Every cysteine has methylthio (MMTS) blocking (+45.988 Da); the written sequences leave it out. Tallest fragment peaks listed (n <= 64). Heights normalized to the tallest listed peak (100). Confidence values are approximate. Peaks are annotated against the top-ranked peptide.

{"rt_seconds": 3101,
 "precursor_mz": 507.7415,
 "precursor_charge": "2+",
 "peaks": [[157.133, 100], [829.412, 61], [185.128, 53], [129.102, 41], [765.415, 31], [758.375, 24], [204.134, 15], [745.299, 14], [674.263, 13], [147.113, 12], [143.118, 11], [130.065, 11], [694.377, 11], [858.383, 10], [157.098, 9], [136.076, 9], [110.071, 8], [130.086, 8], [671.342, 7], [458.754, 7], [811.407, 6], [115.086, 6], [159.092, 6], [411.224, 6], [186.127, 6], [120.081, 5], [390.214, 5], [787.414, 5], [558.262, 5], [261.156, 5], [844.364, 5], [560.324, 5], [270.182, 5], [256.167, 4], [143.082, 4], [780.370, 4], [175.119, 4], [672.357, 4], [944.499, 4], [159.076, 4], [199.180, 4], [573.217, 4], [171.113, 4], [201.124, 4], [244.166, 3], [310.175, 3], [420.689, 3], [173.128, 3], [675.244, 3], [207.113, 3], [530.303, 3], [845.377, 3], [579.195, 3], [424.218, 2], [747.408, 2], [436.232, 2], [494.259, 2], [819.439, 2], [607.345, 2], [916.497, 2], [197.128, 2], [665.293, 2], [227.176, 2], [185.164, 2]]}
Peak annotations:
  147.113 y1
  261.156 y2
  424.218 y3
  573.217 y4
  674.263 y5
  745.299 y6
  858.383 y7
  157.098 b2
  270.182 b3
  130.086 y1-NH3
  420.689 y7-H2O 2+
  129.102 a2
  136.076 Y immonium
Hits:
  GVLATCYNK | high, 99%
Modifications: only the fixed ones; Error: +1.0 ppm; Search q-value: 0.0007; Source protein: EARP and GARP complex-interacting protein 1 (Eipr1, Q5PPK9); Location: 78-86; Taxon: Rattus norvegicus; Order not shown by the fragments: G1-V2

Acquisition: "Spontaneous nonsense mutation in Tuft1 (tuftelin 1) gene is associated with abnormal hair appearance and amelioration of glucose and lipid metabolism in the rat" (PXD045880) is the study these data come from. The sample material stems from Rattus norvegicus. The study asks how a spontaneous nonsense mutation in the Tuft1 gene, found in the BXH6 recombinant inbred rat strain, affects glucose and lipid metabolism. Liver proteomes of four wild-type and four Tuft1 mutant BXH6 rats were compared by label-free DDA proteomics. Sample conditions: strain: BXH6 recombinant inbred; material: liver; genotype: Tuft1 nonsense mutant. Proteolysis was carried out with trypsin. The spectra come from Orbitrap Exploris 480, and fragmentation was by HCD.